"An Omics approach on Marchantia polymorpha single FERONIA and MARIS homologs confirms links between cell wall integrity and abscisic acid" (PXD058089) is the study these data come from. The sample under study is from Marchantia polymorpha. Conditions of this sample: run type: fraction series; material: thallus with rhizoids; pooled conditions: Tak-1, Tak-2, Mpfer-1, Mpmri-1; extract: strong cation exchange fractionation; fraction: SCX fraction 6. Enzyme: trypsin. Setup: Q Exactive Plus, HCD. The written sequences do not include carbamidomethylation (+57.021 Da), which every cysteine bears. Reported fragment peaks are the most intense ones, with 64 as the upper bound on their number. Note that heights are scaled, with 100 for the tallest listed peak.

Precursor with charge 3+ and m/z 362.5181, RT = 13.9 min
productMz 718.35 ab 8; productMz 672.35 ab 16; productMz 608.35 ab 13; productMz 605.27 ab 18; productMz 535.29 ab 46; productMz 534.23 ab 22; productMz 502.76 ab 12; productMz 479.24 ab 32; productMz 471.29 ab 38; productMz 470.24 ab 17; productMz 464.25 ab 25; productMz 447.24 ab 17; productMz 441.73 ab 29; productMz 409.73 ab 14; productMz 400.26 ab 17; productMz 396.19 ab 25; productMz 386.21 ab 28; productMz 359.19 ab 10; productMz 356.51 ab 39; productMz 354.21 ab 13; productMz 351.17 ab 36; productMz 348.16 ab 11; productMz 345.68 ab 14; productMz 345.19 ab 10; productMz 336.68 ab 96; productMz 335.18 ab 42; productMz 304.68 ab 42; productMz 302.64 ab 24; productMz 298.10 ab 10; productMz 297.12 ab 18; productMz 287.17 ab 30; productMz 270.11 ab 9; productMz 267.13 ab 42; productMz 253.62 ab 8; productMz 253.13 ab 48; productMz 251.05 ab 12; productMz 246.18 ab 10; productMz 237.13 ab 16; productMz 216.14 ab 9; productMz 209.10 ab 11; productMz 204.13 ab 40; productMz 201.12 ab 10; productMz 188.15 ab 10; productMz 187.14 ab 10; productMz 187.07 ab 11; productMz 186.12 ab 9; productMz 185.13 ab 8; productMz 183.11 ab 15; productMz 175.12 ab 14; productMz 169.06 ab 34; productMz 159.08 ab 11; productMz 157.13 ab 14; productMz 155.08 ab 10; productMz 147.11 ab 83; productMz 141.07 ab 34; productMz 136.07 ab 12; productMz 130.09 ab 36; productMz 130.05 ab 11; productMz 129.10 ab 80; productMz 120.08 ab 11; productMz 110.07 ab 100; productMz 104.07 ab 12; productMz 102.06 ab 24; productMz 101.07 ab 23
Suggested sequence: QGEVHAIM[+15.9949]GK, 0.99
Elemental formula: C45H76N14O15S
Monoisotopic mass: 1084.5335 Da
Bonds covered: 8 of 9
Protein: ABC transporter domain-containing protein (AXG93_638s1440, A0A176W6Z8)
Observed mass: 1084.532 Da
Fragment annotation:
m/z 147.11: y1
m/z 204.13: y2
m/z 351.17: y3
m/z 464.25: y4
m/z 535.29: y5
m/z 672.35: y6
m/z 336.68: y6^2
m/z 386.21: y7^2
m/z 479.24: y9^2
m/z 129.10: y1-H2O
m/z 130.09: y1-NH3
m/z 186.12: y2-H2O
m/z 287.17: y3-CH4SO
m/z 400.26: y4-CH4SO
m/z 471.29: y5-CH4SO
m/z 608.35: y6-CH4SO
m/z 304.68: y6-CH4SO^2
m/z 354.21: y7-CH4SO^2
m/z 441.73: y8-H2O^2
m/z 447.24: y9-CH4SO^2
m/z 470.24: y9-H2O^2
m/z 169.06: b2-NH3
m/z 297.12: b3-H2O
m/z 298.10: b3-NH3
m/z 396.19: b4-H2O
m/z 534.23: b5-NH3
m/z 267.13: b5-H2O^2
m/z 605.27: b6-NH3
m/z 302.64: b6-H2O^2
m/z 718.35: b7-NH3
m/z 359.19: b7-H2O^2
m/z 101.07: a1
m/z 356.51: p-H2O^3
m/z 157.13: AI-CO internal
m/z 159.08: GE-CO internal
m/z 185.13: AI internal
m/z 187.07: GE internal
m/z 209.10: HA internal
m/z 237.13: VH internal
m/z 102.06: imm. E
m/z 110.07: imm. H